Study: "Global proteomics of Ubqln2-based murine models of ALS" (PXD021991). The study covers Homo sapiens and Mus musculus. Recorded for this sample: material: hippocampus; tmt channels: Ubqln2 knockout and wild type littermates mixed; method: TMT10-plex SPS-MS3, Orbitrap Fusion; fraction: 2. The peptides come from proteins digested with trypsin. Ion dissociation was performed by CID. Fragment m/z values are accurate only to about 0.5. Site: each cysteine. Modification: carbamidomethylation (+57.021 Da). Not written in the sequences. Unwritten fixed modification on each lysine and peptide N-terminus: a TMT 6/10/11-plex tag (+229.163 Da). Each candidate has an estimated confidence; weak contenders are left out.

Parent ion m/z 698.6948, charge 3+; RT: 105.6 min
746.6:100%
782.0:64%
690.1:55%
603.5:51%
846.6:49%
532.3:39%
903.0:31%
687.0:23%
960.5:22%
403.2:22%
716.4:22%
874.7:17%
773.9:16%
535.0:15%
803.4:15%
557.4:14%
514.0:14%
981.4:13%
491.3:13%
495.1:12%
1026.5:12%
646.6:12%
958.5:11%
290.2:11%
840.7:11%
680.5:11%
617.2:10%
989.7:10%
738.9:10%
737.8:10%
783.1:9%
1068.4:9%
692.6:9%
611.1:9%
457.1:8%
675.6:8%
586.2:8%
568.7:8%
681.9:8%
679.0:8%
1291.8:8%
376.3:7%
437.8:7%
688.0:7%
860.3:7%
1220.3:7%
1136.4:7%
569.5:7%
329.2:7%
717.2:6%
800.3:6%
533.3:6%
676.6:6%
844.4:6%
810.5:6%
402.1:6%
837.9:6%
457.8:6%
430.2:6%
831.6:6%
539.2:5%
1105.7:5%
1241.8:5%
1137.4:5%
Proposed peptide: FPLESAFDPDVGTNSLR
Assignment confidence: very likely, 90%
Other possibilities: nothing close
Modifications: only the fixed ones
Chemical formula: C91[13C]4H145N22[15N]O30
Precursor mass error: -0.3 ppm
Bond coverage: 7 of 16
Measured neutral mass: 2093.063 Da
Stretches of unproven order: F1-E4, F7-D8, V11-L16
Fragment annotation: 746.6 (y7), 690.1 (y13++), 960.5 (b16++), 716.4 (b4), 803.4 (b5 or b13++), 646.6 (y12++), 958.5 (y9), 617.2 (b9++), 611.1 (y11++), 1136.4 (b8), 717.2 (b4 isotope), 844.4 (y8-NH3), 1137.4 (b8 isotope)